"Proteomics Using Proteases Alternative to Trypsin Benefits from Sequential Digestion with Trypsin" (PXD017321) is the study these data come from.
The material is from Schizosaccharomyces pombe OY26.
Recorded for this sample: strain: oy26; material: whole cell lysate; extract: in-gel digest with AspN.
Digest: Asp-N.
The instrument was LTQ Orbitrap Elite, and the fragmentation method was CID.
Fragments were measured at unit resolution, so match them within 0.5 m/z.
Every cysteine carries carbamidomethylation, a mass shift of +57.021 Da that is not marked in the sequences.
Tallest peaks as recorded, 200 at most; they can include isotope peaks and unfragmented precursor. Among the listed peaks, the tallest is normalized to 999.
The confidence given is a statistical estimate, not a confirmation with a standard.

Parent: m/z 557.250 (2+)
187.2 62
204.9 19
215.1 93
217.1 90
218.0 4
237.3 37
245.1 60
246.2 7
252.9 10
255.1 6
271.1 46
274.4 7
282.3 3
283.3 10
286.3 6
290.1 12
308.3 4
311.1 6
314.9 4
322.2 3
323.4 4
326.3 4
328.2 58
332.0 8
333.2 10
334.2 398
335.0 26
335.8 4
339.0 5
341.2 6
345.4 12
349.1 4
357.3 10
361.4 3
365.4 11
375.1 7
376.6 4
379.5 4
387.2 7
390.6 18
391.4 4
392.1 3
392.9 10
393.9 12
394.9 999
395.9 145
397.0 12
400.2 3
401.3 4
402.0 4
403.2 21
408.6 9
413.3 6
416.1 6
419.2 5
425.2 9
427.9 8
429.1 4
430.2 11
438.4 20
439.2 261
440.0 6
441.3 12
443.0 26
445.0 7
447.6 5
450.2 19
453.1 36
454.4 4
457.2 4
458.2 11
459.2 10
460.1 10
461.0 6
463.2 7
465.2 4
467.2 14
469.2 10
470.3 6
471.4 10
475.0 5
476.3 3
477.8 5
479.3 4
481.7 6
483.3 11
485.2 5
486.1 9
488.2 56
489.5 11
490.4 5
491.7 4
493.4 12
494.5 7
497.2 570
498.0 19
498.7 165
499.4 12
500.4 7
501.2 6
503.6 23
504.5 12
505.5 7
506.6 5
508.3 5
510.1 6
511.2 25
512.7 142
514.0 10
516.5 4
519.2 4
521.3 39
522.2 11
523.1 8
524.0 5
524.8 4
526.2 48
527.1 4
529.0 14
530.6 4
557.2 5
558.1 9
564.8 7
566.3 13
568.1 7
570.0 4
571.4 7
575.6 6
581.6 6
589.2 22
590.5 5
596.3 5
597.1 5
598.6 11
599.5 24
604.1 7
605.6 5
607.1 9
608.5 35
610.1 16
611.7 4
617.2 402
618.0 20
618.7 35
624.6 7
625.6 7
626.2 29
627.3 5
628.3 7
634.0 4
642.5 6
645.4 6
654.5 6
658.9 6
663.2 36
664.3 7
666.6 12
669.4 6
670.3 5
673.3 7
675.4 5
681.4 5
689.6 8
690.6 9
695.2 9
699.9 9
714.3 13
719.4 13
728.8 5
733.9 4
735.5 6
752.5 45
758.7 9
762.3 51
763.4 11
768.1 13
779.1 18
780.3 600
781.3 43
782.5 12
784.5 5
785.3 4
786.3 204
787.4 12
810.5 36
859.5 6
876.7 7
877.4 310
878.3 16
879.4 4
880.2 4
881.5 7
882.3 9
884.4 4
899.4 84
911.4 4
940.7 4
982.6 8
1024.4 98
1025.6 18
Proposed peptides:
#1 DVICEYPFA, very high, 99%
PTMs: only the fixed ones
Chemical formula: C51H72N10O16S
Theoretical neutral mass: 1112.4848 Da
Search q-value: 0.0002
Protein: Mannose-1-phosphate guanyltransferase (mpg1, O74484)
Organism: Schizosaccharomyces pombe
Precursor neutral mass: 1112.485 Da
Order not shown by the fragments: D1-V2
Interpreted peaks:
187.2 a(2)
215.1 b(2)
237.3 y(2)
328.2 b(3)
334.2 y(3)
488.2 b(4)
497.2 y(4)
589.2 a(5)
617.2 b(5)
626.2 y(5)
627.3 y(5) isotope
762.3 b(6)-H2O
763.4 b(6)-H2O isotope
780.3 b(6)
781.3 b(6) isotope
786.3 y(6)
787.4 y(6) isotope
877.4 b(7)
878.3 b(7) isotope
899.4 y(7)
1024.4 b(8)
1025.6 b(8) isotope